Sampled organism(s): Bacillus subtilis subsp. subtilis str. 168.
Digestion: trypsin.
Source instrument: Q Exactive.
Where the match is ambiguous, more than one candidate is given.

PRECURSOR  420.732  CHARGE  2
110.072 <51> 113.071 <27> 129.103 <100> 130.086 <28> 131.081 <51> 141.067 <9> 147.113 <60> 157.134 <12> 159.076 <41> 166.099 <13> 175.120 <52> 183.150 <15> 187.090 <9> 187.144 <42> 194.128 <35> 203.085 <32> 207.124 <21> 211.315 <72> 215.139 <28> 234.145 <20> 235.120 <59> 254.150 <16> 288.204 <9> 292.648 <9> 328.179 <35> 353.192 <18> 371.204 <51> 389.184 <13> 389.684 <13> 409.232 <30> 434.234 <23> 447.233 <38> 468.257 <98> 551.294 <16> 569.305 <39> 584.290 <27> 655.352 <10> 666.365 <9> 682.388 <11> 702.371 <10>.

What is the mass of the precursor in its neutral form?
It is 839.449 Da, since (m/z − 1.00728) × 2 gives that value.

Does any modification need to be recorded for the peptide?
No, none to report.

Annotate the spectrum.
y(1) +K (147.11) | y(2) +S (234.15) | y(3) +H (371.20) | y(4) +P (468.26) | y(5) +T (569.31) | y(6) +I (682.39) | b(2) +GT (159.08) | y(1)-H2O (129.10) | y(1)-NH3 (130.09) | y(3)-H2O (353.19) | y(5)-H2O (551.29) | b(2)-H2O (141.07) | b(3)-H2O (254.15) | a(2) (131.08) | internal-TI-CO (187.14) | internal-PH-CO (207.12) | internal-TI (215.14) | internal-PH (235.12) | immonium H (110.07)

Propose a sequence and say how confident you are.
GTITPHSK
P(correct): 99%